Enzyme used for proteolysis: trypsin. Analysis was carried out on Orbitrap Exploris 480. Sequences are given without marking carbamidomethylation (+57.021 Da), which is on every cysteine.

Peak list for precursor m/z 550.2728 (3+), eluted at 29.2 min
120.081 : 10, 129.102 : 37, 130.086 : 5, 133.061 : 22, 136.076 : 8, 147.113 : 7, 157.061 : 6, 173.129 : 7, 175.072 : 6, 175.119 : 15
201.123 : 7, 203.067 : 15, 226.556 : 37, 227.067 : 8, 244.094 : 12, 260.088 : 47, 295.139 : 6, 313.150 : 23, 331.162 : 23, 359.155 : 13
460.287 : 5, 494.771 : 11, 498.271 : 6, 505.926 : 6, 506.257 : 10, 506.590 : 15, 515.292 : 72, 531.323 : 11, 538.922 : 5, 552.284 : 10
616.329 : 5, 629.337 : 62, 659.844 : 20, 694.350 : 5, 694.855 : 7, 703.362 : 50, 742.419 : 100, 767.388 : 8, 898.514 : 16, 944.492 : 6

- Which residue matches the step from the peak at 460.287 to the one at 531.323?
  It works out to 71.036, which fits alanine (A) (residue mass 71.037).

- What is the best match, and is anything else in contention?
  1) DQSSKDRWDAALTR (99%)

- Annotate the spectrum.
  703.362 -> y12 2+, 313.150 -> int SKD-H2O, 331.162 -> int SKD, 659.844 -> y11 2+, 175.119 -> y1, 244.094 -> b2, 531.323 -> y5, 494.771 -> y8 2+, 552.284 -> y9 2+, 767.388 -> y13 2+, 227.067 -> b2-NH3, 694.855 -> y12-NH3 2+, 460.287 -> y4, 694.350 -> y12-H2O 2+, 616.329 -> y10 2+
Probable co-eluting peptide: SDGVLNPSGVR (2+), giving 203.067 -> b2, 260.088 -> b3, 359.155 -> b4, 515.292 -> y5, 629.337 -> y6, 742.419 -> y7, 898.514 -> y9